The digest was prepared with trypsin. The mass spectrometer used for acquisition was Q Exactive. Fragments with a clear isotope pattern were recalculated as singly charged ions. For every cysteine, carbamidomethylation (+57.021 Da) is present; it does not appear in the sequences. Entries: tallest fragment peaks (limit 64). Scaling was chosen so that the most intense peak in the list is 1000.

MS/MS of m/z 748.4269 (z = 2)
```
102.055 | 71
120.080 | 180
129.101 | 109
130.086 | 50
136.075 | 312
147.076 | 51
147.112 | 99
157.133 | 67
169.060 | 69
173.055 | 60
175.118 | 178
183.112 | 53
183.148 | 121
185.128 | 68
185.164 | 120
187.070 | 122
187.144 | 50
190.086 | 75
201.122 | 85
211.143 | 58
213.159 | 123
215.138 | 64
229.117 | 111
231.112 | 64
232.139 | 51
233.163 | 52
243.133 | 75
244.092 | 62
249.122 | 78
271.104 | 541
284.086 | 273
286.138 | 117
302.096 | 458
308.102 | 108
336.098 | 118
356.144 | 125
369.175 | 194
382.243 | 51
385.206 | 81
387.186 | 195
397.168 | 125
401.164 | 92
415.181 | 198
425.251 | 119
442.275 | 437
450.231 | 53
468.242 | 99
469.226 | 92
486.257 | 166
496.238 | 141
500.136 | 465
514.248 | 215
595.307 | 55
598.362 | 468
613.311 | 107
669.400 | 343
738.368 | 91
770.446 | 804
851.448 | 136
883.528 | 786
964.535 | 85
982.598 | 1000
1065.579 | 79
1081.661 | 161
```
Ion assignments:
* 175.118 = y1
* 232.139 = y2
* 442.275 = y4
* 598.362 = y6
* 669.400 = y7
* 770.446 = y8
* 883.528 = y9
* 982.598 = y10
* 1081.661 = y11
* 187.070 = b2
* 302.096 = b3
* 415.181 = b4
* 514.248 = b5
* 613.311 = b6
* 425.251 = y4-NH3
* 169.060 = b2-H2O
* 284.086 = b3-H2O
* 397.168 = b4-H2O
* 496.238 = b5-H2O
* 595.307 = b6-H2O
* 102.055 = a1
* 387.186 = a4
* 173.055 = int GD
* 183.148 = int PL-CO
* 185.164 = int LV-CO
* 187.144 = int IT-CO
* 201.122 = int DL-CO
* 211.143 = int PL
* 213.159 = int LV
* 215.138 = int IT
* 229.117 = int DL
* 286.138 = int GDL
* 385.206 = int GDLV
Likeliest peptide: EGDLVVITAGVPLGR, 99%
Formula: C66H114N18O21 | Theoretical neutral mass: 1494.8406 Da | Error: -0.9 ppm | Explained intensity: 65% | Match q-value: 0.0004 | Residues the ladder does not order: E1-G2, G10-V11, P12-L13